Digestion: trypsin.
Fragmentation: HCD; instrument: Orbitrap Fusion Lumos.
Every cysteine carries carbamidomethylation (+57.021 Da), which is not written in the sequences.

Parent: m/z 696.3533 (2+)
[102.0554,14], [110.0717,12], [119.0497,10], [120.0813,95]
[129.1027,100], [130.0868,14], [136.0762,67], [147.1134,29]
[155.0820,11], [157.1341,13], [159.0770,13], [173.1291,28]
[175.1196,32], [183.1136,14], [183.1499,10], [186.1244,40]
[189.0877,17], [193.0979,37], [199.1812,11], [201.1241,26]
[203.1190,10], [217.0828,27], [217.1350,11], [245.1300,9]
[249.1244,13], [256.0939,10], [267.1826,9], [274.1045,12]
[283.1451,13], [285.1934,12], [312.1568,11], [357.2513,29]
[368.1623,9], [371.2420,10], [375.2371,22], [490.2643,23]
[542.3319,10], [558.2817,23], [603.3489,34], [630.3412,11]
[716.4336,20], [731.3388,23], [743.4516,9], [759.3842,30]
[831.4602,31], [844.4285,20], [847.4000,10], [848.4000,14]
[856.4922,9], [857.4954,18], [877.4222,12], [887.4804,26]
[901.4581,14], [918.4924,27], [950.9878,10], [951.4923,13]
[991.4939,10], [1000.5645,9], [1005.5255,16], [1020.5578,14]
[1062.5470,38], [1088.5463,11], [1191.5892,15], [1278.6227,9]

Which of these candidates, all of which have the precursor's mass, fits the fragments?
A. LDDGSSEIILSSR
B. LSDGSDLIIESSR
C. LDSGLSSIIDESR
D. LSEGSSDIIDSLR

LSEGSSDIIDSLR, candidate D.

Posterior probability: 99%
Peak labels: 102.06 -> imm. E, 173.13 -> a2, 175.12 -> y1, 183.11 -> b2-H2O, 201.12 -> b2, 256.09 -> SEG-H2O internal, 274.10 -> SEG internal, 312.16 -> b3-H2O, 375.24 -> y3, 490.26 -> y4, 603.35 -> y5, 716.43 -> y6, 831.46 -> y7, 901.46 -> y8-NH3, 918.49 -> y8, 1005.53 -> y9, 1062.55 -> y10, 1191.59 -> y11, 1278.62 -> y12
Probably mixed in: GKVDETEVDLLKEQMPVR (3+), giving 186.12 -> b2, 285.19 -> b3, 371.24 -> y3, 630.34 -> y5, 759.38 -> y6, 887.48 -> y7, 1000.56 -> y8